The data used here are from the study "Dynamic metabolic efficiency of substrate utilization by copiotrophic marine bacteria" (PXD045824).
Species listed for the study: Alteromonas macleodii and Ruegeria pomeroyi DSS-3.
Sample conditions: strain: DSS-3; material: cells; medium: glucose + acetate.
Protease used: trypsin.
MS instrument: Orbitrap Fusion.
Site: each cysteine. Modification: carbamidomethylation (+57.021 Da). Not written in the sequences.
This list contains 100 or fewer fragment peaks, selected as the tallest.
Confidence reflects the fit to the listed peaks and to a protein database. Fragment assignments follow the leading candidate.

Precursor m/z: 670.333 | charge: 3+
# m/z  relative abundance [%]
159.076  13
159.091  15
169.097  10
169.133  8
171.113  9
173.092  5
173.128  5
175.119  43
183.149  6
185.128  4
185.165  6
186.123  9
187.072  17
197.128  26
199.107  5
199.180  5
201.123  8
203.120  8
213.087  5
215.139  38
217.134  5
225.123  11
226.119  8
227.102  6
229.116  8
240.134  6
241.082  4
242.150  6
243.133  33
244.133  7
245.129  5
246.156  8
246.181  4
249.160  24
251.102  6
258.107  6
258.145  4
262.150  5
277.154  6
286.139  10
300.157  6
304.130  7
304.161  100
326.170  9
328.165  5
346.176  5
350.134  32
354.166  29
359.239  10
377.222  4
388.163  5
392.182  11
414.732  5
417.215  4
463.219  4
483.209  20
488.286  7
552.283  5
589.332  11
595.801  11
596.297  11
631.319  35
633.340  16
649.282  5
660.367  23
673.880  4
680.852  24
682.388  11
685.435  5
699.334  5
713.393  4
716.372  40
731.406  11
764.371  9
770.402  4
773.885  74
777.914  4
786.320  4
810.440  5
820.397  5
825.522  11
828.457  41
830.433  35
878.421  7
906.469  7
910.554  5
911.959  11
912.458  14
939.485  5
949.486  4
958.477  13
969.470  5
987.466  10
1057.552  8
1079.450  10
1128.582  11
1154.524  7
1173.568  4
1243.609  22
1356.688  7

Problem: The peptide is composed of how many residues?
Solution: The peptide is 18 residues long.

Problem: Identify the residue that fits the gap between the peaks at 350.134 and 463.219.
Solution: The difference is 113.085, which corresponds to leucine or isoleucine (L/I), residue mass 113.084.

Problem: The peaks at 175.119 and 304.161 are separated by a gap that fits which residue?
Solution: The two peaks differ by 129.042; this matches glutamate (E), residue mass 129.043.

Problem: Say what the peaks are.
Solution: 175.119 y1, 304.161 y2, 552.283 y9²⁺, 595.801 y10²⁺, 631.319 y11²⁺, 680.852 y12²⁺, 716.372 y13²⁺, 773.885 y14²⁺, 830.433 y15²⁺, 911.959 y16²⁺, 969.470 y17²⁺, 187.072 b2, 350.134 b3, 463.219 b4, 649.282 b6, 1173.568 y10-NH3, 1243.609 y11-H2O, 159.076 a2, 240.134 internal VAS-H2O, 242.150 internal AVA, 258.145 internal VAS, 286.139 internal DAV, 300.157 internal LDA, 392.182 internal DYL, 596.297 y10²⁺ iso1, 912.458 y16²⁺ iso1

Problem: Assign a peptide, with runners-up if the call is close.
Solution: ADYLDAVASVGCVLRDER (90%)

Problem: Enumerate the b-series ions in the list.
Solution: b2, b3, b4 and b6.